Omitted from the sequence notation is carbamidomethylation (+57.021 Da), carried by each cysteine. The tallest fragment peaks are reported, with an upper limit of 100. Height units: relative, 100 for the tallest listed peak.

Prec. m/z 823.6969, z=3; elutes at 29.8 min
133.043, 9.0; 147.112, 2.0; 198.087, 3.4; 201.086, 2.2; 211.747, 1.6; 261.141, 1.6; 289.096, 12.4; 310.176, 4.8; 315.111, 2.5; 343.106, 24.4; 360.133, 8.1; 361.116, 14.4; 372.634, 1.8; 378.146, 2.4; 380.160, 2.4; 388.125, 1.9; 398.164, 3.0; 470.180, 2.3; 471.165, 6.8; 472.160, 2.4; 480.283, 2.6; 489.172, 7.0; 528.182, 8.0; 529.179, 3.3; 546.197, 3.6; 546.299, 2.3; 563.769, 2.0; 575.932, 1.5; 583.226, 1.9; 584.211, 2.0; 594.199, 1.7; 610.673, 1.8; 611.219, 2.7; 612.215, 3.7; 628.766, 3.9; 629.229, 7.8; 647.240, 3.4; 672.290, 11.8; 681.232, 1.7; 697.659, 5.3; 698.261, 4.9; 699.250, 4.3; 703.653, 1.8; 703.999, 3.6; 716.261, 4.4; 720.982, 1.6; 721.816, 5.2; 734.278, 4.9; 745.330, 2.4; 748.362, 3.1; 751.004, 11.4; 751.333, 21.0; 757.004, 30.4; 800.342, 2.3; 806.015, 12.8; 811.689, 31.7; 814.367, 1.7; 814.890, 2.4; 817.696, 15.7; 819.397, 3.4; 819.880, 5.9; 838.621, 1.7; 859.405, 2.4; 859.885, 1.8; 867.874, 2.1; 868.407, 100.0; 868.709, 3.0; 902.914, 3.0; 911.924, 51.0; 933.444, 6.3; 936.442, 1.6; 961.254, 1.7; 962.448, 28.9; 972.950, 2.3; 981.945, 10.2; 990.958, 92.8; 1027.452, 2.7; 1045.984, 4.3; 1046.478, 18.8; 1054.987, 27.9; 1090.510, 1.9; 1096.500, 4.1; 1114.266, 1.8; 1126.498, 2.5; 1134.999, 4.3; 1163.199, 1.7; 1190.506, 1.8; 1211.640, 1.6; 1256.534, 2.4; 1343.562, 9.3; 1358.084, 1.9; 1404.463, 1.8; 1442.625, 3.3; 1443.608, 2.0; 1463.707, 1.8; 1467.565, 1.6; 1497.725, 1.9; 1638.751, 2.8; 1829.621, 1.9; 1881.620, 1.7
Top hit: EACQGTSPPVVSCYNASDHVYK
Estimated probability: 0.99
Mass error: -1.9 ppm
Matched intensity: 75%
Precursor neutral mass: 2468.069 Da
Peak identities: 868.407 [y(15)++], 990.958 [y(18)++], 911.924 [y(16)++], 757.004 [y(20)+++], 962.448 [y(17)++], 1054.987 [y(19)++], 343.106 [b(3)-H2O], 1046.478 [y(19)-NH3++], 817.696 [parent-H2O+++], 361.116 [b(3)], 289.096 [int(CQ)], 672.290 [y(11)++], 981.945 [y(18)-H2O++], 1343.562 [y(11)], 133.043 [imm(C(cam))], 360.133 [int(ACQ)], 528.182 [b(5)-H2O], 629.229 [b(6)-H2O], 489.172 [b(4)], 471.165 [b(4)-H2O], 933.444 [y(8)], 819.880 [y(14)++], 721.816 [y(12)++], 734.278 [b(7)], 310.176 [y(2)], 716.261 [b(7)-H2O], 1134.999 [y(20)++], 1045.984 [y(19)-H2O++], 1096.500 [y(9)], 628.766 [y(10)++], 546.197 [b(5)], 647.240 [b(6)], 819.397 [y(7)], 1442.625 [y(12)], 748.362 [y(6)], 902.914 [y(16)-H2O++], 1638.751 [y(14)], 1027.452 [b(10)], 480.283 [int(PPVVS)], 1256.534 [y(10)], 859.405 [y(15)-H2O++], 546.299 [y(4)], 201.086 [b(2)], 147.112 [y(1)], 859.885 [y(15)-NH3++]

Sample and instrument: The sample: run type: standard. Precursors were fragmented using HCD. Source: synthetic peptides.